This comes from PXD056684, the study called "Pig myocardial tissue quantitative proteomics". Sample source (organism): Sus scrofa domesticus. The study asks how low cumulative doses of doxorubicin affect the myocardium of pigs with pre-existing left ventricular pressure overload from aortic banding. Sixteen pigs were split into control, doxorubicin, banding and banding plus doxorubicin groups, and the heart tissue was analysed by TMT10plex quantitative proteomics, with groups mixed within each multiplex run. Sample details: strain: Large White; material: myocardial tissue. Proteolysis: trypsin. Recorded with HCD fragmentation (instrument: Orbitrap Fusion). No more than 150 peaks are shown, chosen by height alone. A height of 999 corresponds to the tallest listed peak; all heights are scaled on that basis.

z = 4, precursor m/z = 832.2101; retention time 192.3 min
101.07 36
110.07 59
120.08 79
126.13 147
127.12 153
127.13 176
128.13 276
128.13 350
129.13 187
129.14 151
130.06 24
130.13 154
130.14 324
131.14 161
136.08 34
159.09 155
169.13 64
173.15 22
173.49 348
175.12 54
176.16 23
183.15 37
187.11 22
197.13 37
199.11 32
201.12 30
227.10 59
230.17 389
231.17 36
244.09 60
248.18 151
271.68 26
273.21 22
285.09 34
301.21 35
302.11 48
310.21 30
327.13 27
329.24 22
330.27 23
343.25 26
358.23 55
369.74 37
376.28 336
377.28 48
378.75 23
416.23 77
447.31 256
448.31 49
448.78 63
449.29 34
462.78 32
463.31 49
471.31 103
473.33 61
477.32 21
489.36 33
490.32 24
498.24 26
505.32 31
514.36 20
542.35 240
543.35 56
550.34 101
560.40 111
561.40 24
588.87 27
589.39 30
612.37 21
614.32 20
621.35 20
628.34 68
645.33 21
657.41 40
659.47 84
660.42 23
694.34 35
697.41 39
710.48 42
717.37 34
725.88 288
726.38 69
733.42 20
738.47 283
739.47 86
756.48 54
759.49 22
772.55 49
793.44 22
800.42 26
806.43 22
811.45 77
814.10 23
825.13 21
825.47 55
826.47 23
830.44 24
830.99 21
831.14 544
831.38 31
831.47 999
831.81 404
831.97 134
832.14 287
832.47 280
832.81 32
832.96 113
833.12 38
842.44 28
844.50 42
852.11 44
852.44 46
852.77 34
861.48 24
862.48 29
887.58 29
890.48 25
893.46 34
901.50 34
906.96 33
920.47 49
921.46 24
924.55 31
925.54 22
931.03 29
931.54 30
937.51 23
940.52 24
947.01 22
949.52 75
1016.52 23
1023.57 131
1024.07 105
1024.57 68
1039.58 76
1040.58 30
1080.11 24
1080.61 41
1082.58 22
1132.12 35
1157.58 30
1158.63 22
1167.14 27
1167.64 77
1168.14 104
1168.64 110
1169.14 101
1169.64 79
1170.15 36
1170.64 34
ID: [+229.1629]-QLAPVWDQLGEAYK[+229.1629]DHEDIVIAK[+229.1629] (probable, 90%)
Mods: a TMT 6/10/11-plex tag on the N-terminus, a TMT 6/10/11-plex tag on K14 and a TMT 6/10/11-plex tag on K23
Precursor mass error: -6.4 ppm
Backbone bonds with an ion: 14 of 22
Residues the ladder does not order: P4-V5, G10-E17
Peaks accounted for: tag ion 230.17, tag reporter 128.13, y1 376.28, tag reporter 130.14, b5 738.47, tag reporter 128.13, y2 447.31, b3 542.35, tag reporter 129.13, tag reporter 127.13, tag reporter 131.14, imm. W 159.09, tag reporter 130.13, tag reporter 127.12, tag reporter 129.14, tag reporter 126.13, y14(2+) 1023.57, y3 560.40, b8 iso1 1168.64, y14(2+) iso1 1024.07, b2 471.31, b5 iso1 739.47, y4 659.47, b8 iso2 1169.64, b8 1167.64, b7 1039.58, y14(2+) iso2 1024.57, imm. H 110.07, b3 iso1 543.35, b1 358.23, y5 772.55, y2 iso1 448.31, y1 iso1 377.28, b18(3+) iso1 852.44, b18(3+) 852.11, a5 710.48, y15(2+) iso1 1080.61, tag ion iso1 231.17, imm. Q 101.07, b18(3+) iso2 852.77, b8 iso3 1170.64, imm. Y 136.08, b6 924.55, b7 iso1 1040.58, y6 887.58, internal PVWD 498.24, y15(2+) 1080.11, y3 iso1 561.40, a3 514.36